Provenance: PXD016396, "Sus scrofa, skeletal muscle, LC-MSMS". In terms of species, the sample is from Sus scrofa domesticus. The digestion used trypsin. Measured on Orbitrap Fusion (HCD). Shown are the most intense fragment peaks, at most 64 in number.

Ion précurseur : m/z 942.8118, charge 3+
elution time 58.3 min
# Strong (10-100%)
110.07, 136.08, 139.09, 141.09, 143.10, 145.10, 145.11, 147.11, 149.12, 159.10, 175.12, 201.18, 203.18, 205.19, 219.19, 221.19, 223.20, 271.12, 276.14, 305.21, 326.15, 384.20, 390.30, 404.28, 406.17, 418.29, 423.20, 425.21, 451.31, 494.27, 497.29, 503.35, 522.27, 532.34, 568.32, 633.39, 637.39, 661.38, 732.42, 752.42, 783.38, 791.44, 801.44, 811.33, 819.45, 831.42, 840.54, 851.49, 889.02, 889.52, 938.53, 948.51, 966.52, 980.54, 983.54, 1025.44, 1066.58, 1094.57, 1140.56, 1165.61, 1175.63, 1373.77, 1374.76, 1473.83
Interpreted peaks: [(276.14, "internal FQ"), (326.15, "internal PGGN"), (390.30, "a(1)"), (418.29, "b(1)"), (423.20, "internal PPGGN"), (425.21, "internal PGGNV"), (451.31, "y(1)"), (522.27, "internal PPGGNV"), (532.34, "b(2)"), (633.39, "a(3)"), (637.39, "y(2)"), (661.38, "b(3)"), (732.42, "b(4)"), (752.42, "y(3)"), (801.44, "b(5)-18"), (819.45, "b(5)"), (831.42, "y(12)^2"), (851.49, "y(4)"), (948.51, "b(6)-18"), (966.52, "b(6)"), (980.54, "y(5)"), (1066.58, "a(7)"), (1094.57, "b(7)"), (1140.56, "y(6)"), (1165.61, "b(8)")]
Possible peptides:
- [+304.2054]-LNEASFQAPPGGNVC[+57.0215]EVDWK[+304.2054] | 99%
Modifications: an iTRAQ 8-plex tag on the N-terminus, carbamidomethylation on C15 and an iTRAQ 8-plex tag on K20
Formula: C111[13C]14H192N32[15N]2O38S
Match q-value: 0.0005
Species: Sus scrofa
Precursor neutral mass: 2825.414 Da